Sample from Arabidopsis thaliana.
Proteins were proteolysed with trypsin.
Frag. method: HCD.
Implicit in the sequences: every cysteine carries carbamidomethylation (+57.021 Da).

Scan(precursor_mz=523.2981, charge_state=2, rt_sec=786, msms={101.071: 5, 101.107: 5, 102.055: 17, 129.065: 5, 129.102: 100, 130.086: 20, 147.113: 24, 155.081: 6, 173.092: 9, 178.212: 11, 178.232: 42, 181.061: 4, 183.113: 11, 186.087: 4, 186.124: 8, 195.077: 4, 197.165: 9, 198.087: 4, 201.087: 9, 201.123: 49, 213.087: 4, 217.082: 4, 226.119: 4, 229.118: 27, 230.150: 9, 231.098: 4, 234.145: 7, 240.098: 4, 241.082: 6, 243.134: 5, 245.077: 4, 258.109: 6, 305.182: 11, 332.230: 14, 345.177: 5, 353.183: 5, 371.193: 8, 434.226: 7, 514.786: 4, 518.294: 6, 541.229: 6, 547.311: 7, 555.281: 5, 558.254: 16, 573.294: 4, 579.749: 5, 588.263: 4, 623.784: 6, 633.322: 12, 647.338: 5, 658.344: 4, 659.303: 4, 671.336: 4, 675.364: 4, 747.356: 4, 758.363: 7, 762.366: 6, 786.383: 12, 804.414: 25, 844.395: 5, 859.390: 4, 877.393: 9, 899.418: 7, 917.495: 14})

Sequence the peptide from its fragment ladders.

With m/z 523.2981 and charge 2+, the precursor has a neutral mass of 1044.582 Da.

y series | from C-terminus | start H2O + H+ (19.018):
y1 147.113: +128.095 = K
y2 234.145: +87.032 = S
y3 305.182: +71.037 = A
y4 434.226: +129.044 = E
y5 547.311: +113.085 = L/I
y6 675.364: +128.053 = Q
y7 804.414: +129.050 = E
y8 917.495: +113.081 = L/I
Difference between MH+ and the last y ion: 128.09 = K

The peptide in the match is KIEQLEASK, at 1044.582 Da by calculation. The steps do not tell L from I, so the letters chosen there are not shown by the ladders.

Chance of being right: 0.99
Peaks accounted for:
y1 147.113
y2 234.145
y3 305.182
y4 434.226
y5 547.311
y6 675.364
y7 804.414
y8 917.495
y1-H2O 129.102
y1-NH3 130.086
y6-NH3 658.344
a1 101.107
precursor-NH3²⁺ 514.786
immonium Q 101.071
immonium E 102.055